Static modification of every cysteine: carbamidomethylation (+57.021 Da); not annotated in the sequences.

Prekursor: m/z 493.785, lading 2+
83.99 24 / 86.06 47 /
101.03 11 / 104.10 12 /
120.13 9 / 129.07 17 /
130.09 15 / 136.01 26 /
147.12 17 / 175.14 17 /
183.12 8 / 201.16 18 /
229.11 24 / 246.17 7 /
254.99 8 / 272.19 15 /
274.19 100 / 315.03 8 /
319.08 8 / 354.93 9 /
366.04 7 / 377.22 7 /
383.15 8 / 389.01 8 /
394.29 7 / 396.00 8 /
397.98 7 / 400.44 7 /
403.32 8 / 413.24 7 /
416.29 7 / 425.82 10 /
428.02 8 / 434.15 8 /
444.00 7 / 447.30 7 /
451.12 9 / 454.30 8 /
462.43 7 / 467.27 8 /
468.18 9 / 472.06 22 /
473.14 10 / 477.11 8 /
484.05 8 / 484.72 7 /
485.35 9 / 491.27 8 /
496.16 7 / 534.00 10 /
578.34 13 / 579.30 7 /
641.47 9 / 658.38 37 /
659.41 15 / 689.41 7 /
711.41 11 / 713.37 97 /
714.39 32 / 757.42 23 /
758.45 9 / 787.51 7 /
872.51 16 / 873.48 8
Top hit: EVGGEKIVR
Estimated confidence: about even
Alternative assignments: KAELEAAVR (less likely)
Different peptides fit this precursor.
Observed mass: 985.555 Da
Identified fragments for the leading candidate: 86.06: immonium L/I, 175.14: y(1), 201.16: a(2), 229.11: b(2), 274.19: y(2), 454.30: b(5)-H2O, 472.06: b(5), 713.37: b(7), 714.39: b(7) 13C, 758.45: y(7)

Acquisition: The sample under study is from Homo sapiens. Protease: trypsin. Spectra were acquired by HCD fragmentation; the instrument was Orbitrap Eclipse. Fragment tolerance: 0.5 m/z.